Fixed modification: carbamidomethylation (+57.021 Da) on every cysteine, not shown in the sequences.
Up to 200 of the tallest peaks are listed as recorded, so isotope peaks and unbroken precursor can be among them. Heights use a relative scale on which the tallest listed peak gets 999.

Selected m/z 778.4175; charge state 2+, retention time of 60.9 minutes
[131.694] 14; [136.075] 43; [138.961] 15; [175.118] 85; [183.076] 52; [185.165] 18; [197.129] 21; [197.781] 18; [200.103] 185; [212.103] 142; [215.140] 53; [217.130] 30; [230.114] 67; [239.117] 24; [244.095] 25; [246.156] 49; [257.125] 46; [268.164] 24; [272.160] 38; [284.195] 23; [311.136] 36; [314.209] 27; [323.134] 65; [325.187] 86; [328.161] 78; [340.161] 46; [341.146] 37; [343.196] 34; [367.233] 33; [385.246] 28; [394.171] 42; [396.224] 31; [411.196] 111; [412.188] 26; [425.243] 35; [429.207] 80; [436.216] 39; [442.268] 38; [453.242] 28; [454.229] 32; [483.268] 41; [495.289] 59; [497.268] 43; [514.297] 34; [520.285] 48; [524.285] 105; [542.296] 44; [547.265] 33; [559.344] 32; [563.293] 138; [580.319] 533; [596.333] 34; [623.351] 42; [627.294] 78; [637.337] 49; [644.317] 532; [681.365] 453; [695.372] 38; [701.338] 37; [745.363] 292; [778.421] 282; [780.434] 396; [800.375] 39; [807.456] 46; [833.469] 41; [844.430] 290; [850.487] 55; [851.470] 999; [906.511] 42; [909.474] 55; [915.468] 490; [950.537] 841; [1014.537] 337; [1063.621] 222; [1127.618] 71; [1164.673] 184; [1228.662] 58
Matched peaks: 175.12 y1 +R, 246.16 y2 +A, 547.27 y5 +PGM(+15.99), 644.32 y6 +P, 745.36 y7 +T, 844.43 y8 +V, 915.47 y9 +A, 1014.54 y10 +V, 1127.62 y11 +L, 1228.66 y12 +T, 200.10 b2 +AQ, 328.16 b3 +Q, 429.21 b4 +T, 542.30 b5 +L, 483.27 y5-CH4SO, 580.32 y6-CH4SO, 627.29 y6-NH3, 681.37 y7-CH4SO, 780.43 y8-CH4SO, 851.47 y9-CH4SO, 950.54 y10-CH4SO, 1063.62 y11-CH4SO, 1164.67 y12-CH4SO, 183.08 b2-NH3, 311.14 b3-NH3, 411.20 b4-H2O, 524.29 b5-H2O, 623.35 b6-H2O, 695.37 b7-NH3, 514.30 a5, 272.16 int(AVT), 284.20 int(LVA), 314.21 int(TLV), 325.19 int(QTL-H2O), 343.20 int(QTL), 385.25 int(TLVA), 442.27 int(QTLV)
Possible identities: {"AQQTLVAVTPPGM(+15.99)AR": 0.99}
Molecular formula: C66H114N20O21S
Theoretical neutral mass: 1554.8188 Da
Error: +1.1 ppm
Share of listed intensity explained: 78%
Source protein: Molybdopterin oxidoreductase domain-containing protein (g.22928, A0A1B6G8P4)
Residues: 219-233

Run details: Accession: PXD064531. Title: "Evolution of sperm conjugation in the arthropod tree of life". Sample details: organism: Cuerna striata; material: spermatostyles (pooled from several males); extract: SDS-PAGE gel slice, in-gel tryptic digest; fraction: gel slice 3. Protease for the digest: trypsin. Data were collected on Orbitrap Fusion Lumos.